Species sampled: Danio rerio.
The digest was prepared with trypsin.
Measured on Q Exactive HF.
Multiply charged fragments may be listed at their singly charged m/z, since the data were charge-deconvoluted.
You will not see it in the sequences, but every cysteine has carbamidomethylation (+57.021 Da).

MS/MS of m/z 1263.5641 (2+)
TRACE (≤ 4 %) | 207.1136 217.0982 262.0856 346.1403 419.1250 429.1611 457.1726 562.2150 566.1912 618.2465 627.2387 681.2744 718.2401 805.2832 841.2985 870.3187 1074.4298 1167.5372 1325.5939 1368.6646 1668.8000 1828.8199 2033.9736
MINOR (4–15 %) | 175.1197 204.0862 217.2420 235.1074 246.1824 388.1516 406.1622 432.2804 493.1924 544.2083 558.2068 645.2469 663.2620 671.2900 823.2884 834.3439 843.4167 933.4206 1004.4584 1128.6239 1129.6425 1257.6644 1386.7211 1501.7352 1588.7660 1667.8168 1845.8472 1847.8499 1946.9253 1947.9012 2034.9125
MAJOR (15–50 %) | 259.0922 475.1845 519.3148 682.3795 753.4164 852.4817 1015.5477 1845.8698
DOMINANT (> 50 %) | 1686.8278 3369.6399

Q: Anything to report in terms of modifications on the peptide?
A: No modifications to list.

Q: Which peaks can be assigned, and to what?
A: internal FS-CO (207.1136), internal FS-H2O (217.0982), internal FS (235.1074), y2 (246.1824), b2 (259.0922), internal TC (262.0856), b3-H2O (388.1516), b3 (406.1622), internal PSDE (429.1611), y4 (432.2804), b4-H2O (475.1845), b4 (493.1924), y5 (519.3148), internal PSDEE (558.2068), b5-H2O (562.2150), b6-H2O (663.2620), internal PSDEEI (671.2900), b6 (681.2744), y6 (682.3795), y7 (753.4164), b7-H2O (823.2884), b7 (841.2985), y15 2+ (843.4167), y8 (852.4817), y9 (1015.5477), y10 (1128.6239), y11 (1257.6644), y12 (1386.7211), y13 (1501.7352), y14 (1588.7660), y15-H2O (1667.8168), y15-NH3 (1668.8000), y16-NH3 (1828.8199), y16 (1845.8472), y17 (1946.9253), y18 (2033.9736)

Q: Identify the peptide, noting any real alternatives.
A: EEFSSTCPSDEEIYVAYSSVVK
Estimated confidence: 0.99

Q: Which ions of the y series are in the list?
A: y2, y4, y5, y6, y7, y8, y9, y10, y11, y12, y13, y14, y15, y16, y17 and y18.